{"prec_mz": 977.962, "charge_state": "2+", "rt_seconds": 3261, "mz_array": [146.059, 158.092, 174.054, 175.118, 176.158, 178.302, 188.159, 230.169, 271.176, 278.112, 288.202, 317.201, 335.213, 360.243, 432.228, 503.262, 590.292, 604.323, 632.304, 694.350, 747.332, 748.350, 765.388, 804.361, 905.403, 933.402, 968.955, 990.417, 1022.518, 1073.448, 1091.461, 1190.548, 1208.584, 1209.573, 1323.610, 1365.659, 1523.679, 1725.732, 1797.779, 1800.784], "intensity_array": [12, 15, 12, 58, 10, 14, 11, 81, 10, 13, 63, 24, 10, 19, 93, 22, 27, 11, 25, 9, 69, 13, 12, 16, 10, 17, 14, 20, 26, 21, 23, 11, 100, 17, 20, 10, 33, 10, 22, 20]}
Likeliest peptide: none found
Observed mass: 1953.909 Da

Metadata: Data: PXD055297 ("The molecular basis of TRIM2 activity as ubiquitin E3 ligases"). Species listed for the study: Homo sapiens and Mus musculus. Recorded for this sample: method: TMT isobaric labelling, high pH reversed-phase fractionation, nanoLC-MS/MS DDA; fraction: fraction 3. Cleaved with trypsin. Which fragmentation method? HCD.